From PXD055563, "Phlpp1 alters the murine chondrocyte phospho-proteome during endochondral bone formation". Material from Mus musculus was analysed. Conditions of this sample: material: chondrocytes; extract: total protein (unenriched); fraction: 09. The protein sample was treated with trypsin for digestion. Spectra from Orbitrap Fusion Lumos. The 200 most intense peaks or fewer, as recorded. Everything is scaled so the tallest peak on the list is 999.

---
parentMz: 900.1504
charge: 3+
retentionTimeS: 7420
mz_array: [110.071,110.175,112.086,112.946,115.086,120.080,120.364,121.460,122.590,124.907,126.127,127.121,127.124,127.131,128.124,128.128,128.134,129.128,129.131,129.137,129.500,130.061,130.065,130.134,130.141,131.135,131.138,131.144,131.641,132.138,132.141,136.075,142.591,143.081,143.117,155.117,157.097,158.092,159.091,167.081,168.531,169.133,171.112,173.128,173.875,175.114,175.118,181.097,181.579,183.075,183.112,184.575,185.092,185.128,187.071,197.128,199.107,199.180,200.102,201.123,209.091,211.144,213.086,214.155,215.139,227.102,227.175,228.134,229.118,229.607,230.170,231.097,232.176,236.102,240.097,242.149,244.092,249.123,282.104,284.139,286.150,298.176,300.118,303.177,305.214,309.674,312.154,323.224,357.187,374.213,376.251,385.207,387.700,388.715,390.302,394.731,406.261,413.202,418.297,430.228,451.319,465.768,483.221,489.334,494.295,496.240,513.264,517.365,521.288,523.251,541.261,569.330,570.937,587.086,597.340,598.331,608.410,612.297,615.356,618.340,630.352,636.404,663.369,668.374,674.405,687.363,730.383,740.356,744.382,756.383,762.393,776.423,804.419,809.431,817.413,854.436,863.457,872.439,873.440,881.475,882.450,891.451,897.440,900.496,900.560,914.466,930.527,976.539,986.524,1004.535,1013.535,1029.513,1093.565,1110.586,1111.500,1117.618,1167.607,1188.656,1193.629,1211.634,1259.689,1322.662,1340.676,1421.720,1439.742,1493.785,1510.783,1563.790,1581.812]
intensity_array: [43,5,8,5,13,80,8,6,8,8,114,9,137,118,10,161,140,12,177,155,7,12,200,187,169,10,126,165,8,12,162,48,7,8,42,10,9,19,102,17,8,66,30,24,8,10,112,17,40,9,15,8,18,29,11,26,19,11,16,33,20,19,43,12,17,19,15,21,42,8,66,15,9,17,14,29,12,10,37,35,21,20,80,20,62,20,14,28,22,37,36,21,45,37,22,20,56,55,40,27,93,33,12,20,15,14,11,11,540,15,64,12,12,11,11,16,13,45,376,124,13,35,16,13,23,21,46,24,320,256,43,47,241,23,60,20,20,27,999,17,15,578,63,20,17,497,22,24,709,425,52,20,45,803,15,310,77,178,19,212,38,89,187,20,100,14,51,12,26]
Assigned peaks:
175.118: y1 +R
303.177: y2 +Q
374.213: y3 +A
615.356: y5 +LQ
730.383: y6 +D
817.413: y7 +S
914.466: y8 +P
1013.535: y9 +V
1110.586: y10 +P
1211.634: y11 +T
1340.676: y12 +E
1439.742: y13 +V
1510.783: y14 +A
1581.812: y15 +A
406.261: b1 +[TMTpro]-T
521.288: b2 +D
618.340: b3 +P
804.419: b4 +W
891.451: b5 +S
1004.535: b6 +L
1117.618: b7 +L
1188.656: b8 +A
1259.689: b9 +A
158.092: y1-NH3
286.150: y2-NH3
357.187: y3-NH3
598.331: y5-NH3
897.440: y8-NH3
1093.565: y10-NH3
1193.629: y11-H2O
1322.662: y12-H2O
873.440: b5-H2O
986.524: b6-H2O
776.423: a4
863.457: a5
976.539: a6
115.086: int. AA-CO
143.081: int. AA
143.117: int. AV-CO
157.097: int. PS-CO
167.081: int. PS-H2O
169.133: int. PV-CO
171.112: int. AV
173.128: int. SL-CO
181.097: int. TP-H2O
183.112: int. SL-H2O
185.092: int. PS
185.128: int. LA
197.128: int. PV
199.107: int. TP
199.180: int. LL-CO
200.102: int. QA
201.123: int. SL
213.086: int. DP
214.155: int. LQ-CO
227.175: int. LL
229.118: int. VE
231.097: int. ET
242.149: int. LQ
284.139: int. PW
298.176: int. TPV
300.118: int. PSD
413.202: int. PSDL
496.240: int. PVPSD
541.261: int. PSDLQ
597.340: int. PWSLL
612.297: int. PSDLQA
668.374: int. PWSLLA
112.086: imm. R-NH3
159.091: imm. W
305.214: intact tag
126.127: reporter ion
127.121: reporter ion
127.124: reporter ion
127.131: reporter ion
128.124: reporter ion
128.128: reporter ion
128.134: reporter ion
129.128: reporter ion
129.131: reporter ion
129.137: reporter ion
130.134: reporter ion
130.141: reporter ion
131.135: reporter ion
131.138: reporter ion
131.144: reporter ion
132.138: reporter ion
132.141: reporter ion
Sequence: [TMTpro]-TDPWSLLAAVETPVPSDLQAQR
ID confidence: 99%
Mods: a TMTpro tag on the N-terminus
Formula: C114[13C]7H193N29[15N]2O38
Mass error: -0.2 ppm
Matched intensity: 80%
Bond coverage: 20 of 21
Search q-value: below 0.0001